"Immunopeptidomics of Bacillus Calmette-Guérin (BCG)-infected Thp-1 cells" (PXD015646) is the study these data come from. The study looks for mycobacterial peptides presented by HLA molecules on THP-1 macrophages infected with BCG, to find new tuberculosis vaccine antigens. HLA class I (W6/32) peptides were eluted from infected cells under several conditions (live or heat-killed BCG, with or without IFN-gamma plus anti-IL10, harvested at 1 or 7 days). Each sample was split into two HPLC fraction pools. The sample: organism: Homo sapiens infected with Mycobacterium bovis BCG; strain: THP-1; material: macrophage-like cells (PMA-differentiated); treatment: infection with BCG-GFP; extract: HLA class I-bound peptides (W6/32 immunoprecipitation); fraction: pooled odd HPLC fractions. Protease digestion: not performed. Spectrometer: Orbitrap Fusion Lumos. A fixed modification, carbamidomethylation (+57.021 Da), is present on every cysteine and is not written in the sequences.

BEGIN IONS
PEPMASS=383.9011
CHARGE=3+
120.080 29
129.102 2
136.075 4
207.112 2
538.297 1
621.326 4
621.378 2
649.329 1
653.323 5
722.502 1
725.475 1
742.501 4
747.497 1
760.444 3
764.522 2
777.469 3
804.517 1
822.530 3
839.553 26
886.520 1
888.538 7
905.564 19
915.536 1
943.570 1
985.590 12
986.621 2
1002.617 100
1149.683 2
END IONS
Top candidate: FPKRILRGY
How sure: near certain, 99%
PTMs: none | Precursor mass error: -0.3 ppm | Backbone bonds with an ion: 4 of 8 | Order not fixed by the main ion series: I5-Y9
Fragment matches: 120.080: immonium F | 136.075: immonium Y | 621.378: y5 | 760.444: y6-17 | 764.522: internal-PKRILR | 777.469: y6 | 888.538: y7-17 | 905.564: y7 | 985.590: y8-17 | 1002.617: y8 | 1149.683: precursor